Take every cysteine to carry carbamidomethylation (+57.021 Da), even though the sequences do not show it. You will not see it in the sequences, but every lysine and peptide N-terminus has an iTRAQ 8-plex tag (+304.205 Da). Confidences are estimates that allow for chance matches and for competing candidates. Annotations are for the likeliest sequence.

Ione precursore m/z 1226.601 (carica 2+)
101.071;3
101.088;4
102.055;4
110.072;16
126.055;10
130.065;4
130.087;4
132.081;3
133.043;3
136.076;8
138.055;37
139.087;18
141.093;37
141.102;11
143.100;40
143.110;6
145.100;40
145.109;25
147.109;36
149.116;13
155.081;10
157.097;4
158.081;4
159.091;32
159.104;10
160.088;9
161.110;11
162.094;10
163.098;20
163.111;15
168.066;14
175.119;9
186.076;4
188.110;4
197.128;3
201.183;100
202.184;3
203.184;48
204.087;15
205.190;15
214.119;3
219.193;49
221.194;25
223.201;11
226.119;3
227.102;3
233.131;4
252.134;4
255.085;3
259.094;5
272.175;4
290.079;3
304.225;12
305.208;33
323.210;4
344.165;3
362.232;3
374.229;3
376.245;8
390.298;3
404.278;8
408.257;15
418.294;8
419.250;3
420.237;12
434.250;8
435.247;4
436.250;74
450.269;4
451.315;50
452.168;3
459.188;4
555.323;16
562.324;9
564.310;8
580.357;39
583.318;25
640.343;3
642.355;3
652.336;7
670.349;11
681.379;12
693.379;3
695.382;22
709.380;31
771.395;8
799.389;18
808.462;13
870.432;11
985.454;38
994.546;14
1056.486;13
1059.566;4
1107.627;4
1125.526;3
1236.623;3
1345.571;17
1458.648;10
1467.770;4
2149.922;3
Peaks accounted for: 451.315 y1 +K; 580.357 y2 +E; 695.382 y3 +D; 808.462 y4 +I; 994.546 y5 +W; 1107.627 y6 +L; 436.250 b1 +M; 583.318 b2 +F; 670.349 b3 +S; 799.389 b4 +E; 870.432 b5 +A; 985.454 b6 +D; 1056.486 b7 +A; 1345.571 b9 +CE; 1458.648 b10 +L; 652.336 b3-H2O; 408.257 a1; 555.323 a2; 642.355 a3; 771.395 a4; 102.055 immonium E; 133.043 immonium C(cam); 159.091 immonium W; 305.208 tag ion
Top hit: MFSEADACELWIDEK
Assignment confidence: confident, 99%
Not ruled out: none
Modifications: only the fixed ones
Matched intensity: 35%
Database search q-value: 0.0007
From protein: Spectrin beta chain, non-erythrocytic 1 (SPTBN1, Q01082)
Species: Homo sapiens
Neutral mass: 2451.187 Da
Order taken from the database: C8-E9

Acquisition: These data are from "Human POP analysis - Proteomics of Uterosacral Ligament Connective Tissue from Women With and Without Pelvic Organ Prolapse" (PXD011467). Organism: Homo sapiens. Conditions of this sample: material: uterosacral ligament connective tissue. Protein digestion was performed with trypsin. Instrument for these spectra: Q Exactive.